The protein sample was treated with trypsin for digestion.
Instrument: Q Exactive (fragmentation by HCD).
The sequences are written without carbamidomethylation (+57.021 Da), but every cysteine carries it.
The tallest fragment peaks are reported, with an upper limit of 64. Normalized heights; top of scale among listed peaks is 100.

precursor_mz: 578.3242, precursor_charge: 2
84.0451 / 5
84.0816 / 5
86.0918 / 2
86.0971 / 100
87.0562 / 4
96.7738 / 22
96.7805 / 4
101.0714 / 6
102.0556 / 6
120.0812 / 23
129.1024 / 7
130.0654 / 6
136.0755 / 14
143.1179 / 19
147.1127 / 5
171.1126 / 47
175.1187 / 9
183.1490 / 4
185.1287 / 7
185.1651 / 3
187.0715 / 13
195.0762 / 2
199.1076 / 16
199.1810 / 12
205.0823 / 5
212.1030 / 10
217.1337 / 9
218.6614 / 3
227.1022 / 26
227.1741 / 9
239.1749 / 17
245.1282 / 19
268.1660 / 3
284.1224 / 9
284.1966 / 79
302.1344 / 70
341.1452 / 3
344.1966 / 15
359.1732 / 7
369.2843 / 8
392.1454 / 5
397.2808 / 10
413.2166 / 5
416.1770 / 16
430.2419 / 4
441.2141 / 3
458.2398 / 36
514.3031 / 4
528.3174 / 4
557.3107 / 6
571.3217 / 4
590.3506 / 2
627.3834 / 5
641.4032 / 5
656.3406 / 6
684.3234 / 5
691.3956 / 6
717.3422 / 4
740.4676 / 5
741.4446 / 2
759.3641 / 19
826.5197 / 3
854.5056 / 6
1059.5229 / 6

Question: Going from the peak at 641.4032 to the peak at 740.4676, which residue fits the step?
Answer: gap=99.0644; residue=valine (V); residue mass=99.0684

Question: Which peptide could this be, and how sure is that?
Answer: VALLPFVNPEG
Match confidence: very strong, 99%
Could also be: nothing close

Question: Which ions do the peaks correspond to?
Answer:
86.0971: L/I immonium
284.1966: b3+
302.1344: y3+
171.1126: b2+
458.2398: int PFVN
227.1022: int PE
120.0812: F immonium
245.1282: int PF
143.1179: a2+
759.3641: y7+
416.1770: y4+
199.1076: int PE-CO
344.1966: int PFV
187.0715: y2-H2O+
199.1810: int LL-CO
397.2808: b4+
212.1030: int NP
217.1337: int PF-CO
227.1741: int LL
284.1224: y3-H2O+
369.2843: a4+
185.1287: int AL
102.0556: E immonium
854.5056: b8+
84.0451: E-H2O immonium
641.4032: b6+
205.0823: y2+
740.4676: b7+
87.0562: N immonium
341.1452: int NPE
826.5197: a8+

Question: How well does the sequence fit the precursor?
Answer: m/z calculated: 578.3241. Resulting error: +0.2 ppm.